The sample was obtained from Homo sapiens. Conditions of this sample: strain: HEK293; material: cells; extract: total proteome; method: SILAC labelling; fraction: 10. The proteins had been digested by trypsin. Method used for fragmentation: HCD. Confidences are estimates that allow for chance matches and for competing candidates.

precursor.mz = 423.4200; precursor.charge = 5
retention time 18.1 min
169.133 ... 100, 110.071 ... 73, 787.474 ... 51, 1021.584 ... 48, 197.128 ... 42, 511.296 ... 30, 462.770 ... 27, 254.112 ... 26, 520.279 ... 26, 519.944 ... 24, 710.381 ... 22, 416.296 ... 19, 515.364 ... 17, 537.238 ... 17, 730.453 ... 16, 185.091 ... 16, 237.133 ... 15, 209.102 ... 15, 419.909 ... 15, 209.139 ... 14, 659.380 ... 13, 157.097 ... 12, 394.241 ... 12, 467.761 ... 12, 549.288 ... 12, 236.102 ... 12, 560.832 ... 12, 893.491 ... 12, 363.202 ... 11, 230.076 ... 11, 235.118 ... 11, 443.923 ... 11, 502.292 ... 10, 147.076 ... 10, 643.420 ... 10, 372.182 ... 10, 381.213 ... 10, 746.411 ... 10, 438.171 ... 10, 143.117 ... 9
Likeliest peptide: PVPSSSGGDAHVPHGSQVIRK selected as M+1
Confidence in the match: 90%
Runners-up: none found
Mods: none | Formula: C90H146N30O29 | Protein match: Presequence protease, mitochondrial (PITRM1, Q5JRX3) | Species: Homo sapiens | Neutral mass: 2112.064 Da (M+1 peak) | Stretches of unproven order: P1-V2, P3-S4, G7-A10, I19-K21
Peak identities: imm(H) = 110.071, internal-PS-CO = 157.097, a2 = 169.133, internal-PS = 185.091, b2 = 197.128, internal-AH = 209.102, internal-HV-CO = 209.139, internal-GGD = 230.076, internal-PH = 235.118, internal-HV = 237.133, b4-H2O = 363.202, b4 = 381.213, y7++ = 394.241, y3 = 416.296, y11+++ = 419.909, y8++ = 462.770, y9-H2O++ = 502.292, y9++ = 511.296, y4 = 515.364, y15+++ = 519.944, y15+++ isotope = 520.279, y10++ = 560.832, y5 = 643.420, y6 = 730.453, y7 = 787.474, y9 = 1021.584